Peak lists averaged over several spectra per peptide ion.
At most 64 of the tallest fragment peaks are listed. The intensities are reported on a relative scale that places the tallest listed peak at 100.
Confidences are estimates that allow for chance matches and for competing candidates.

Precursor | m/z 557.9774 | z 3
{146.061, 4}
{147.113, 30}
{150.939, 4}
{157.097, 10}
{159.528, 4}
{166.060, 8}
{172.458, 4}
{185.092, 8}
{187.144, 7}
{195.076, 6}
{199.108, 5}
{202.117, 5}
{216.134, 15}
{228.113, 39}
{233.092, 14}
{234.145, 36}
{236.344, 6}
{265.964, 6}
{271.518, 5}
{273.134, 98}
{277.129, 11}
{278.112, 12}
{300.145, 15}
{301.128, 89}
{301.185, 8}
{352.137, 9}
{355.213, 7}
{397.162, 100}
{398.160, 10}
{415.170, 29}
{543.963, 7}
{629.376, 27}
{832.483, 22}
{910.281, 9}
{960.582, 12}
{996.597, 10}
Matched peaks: 147.11 y1 +K, 234.15 y2 +S, 832.48 y7, 960.58 y8 +K, 629.38 y11++ +PSL, 301.13 b2 +HY, 415.17 b3 +N, 216.13 y2-H2O, 397.16 b3-H2O, 273.13 a2, 157.10 internal PS-CO, 185.09 internal PS, 278.11 internal YN, 398.16 b3-H2O isotope
Peptide call: HYNPSLKDRLTISK
ID confidence: high, 90%
Theoretical neutral mass: 1670.9104 Da

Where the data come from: Fragmentation mode: HCD.